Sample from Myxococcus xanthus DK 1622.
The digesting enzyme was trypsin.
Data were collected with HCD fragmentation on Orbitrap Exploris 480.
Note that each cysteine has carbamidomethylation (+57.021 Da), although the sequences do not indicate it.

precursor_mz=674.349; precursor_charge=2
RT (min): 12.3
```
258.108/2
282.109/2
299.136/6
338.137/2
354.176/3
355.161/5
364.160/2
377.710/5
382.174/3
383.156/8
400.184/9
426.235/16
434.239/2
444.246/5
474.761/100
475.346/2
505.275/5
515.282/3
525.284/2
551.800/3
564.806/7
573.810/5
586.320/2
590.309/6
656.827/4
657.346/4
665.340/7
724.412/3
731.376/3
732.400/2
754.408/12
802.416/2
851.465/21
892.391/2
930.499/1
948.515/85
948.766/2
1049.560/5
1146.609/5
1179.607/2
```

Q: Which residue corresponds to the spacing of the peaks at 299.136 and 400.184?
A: Gap 101.048: threonine (T), residue mass 101.048.

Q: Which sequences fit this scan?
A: SNPTPPPAAAPEAK (0.99)

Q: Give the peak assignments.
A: y4 at 444.246 | y5 at 515.282 | y6 at 586.320 | y8 at 754.408 | y8^2 at 377.710 | y9 at 851.465 | y9^2 at 426.235 | y10 at 948.515 | y10^2 at 474.761 | y11 at 1049.560 | y11^2 at 525.284 | y12 at 1146.609 | y12^2 at 573.810 | b3 at 299.136 | b4 at 400.184 | y10-H2O at 930.499 | y12-H2O^2 at 564.806 | b3-NH3 at 282.109 | b4-H2O at 382.174 | b4-NH3 at 383.156 | parent-H2O^2 at 665.340 | internal-PPPAA at 434.239 | internal-PPPAAA at 505.275

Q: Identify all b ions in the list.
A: b3 and b4.